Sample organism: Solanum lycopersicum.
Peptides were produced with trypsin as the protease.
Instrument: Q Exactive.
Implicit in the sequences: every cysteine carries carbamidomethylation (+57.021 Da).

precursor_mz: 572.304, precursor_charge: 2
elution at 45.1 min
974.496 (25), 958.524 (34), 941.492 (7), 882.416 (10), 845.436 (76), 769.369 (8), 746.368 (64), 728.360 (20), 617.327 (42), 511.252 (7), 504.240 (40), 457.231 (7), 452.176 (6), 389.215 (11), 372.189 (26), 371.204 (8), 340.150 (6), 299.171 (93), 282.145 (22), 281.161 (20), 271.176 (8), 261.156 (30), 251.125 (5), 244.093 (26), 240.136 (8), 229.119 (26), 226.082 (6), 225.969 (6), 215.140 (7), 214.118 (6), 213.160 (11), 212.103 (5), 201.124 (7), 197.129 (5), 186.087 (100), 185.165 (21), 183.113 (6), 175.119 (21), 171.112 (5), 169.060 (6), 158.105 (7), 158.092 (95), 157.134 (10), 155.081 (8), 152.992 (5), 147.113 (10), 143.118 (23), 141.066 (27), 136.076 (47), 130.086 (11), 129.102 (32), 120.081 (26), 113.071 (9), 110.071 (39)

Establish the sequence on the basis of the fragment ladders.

The precursor, m/z 572.304 with charge state 2+, has neutral mass 1142.593 Da.

y series, read from the C-terminus, beginning at water plus a proton (19.018):
y1 147.113: +128.095 = K
y2 261.156: +114.043 = N
y3 389.215: +128.059 = Q
y4 504.240: +115.025 = D
y5 617.327: +113.087 = L/I
y6 746.368: +129.041 = E
y7 845.436: +99.068 = V
y8 958.524: +113.088 = L/I
Intact peptide (MH+) less the final y ion: 185.08 = a gap consistent with A + N, or G + Q

b series from the N-terminal end, starting value H+ (1.007):
b2 186.087: +185.080 = a gap consistent with A + N, or G + Q
b3 299.171: +113.084 = L/I

Result: <gap 185.080>LVELDQNK, incomplete where a mass is shown. Mass does not tell L from I, so L stands for either.

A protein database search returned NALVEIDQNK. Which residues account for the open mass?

The gap of 185.080 is NA, calculated 185.080.
Whole peptide: calculated 1142.593 Da, measured 1142.593.

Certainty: 99%
Fragment matches: {"186.087": "b2", "158.092": "a2", "299.171": "b3", "845.436": "y7", "746.368": "y6", "617.327": "y5", "504.240": "y4", "958.524": "y8", "129.102": "y1-H2O", "261.156": "y2", "229.119": "int(VE)", "372.189": "y3-NH3", "244.093": "int(DQ)", "282.145": "b3-NH3", "185.165": "int(LV-CO)", "728.360": "y6-H2O", "281.161": "b3-H2O", "130.086": "y1-NH3", "389.215": "y3", "213.160": "int(LV)", "147.113": "y1", "271.176": "a3", "371.204": "y3-H2O", "457.231": "int(VEID)", "941.492": "y8-NH3", "201.124": "int(VE-CO)", "169.060": "b2-NH3"}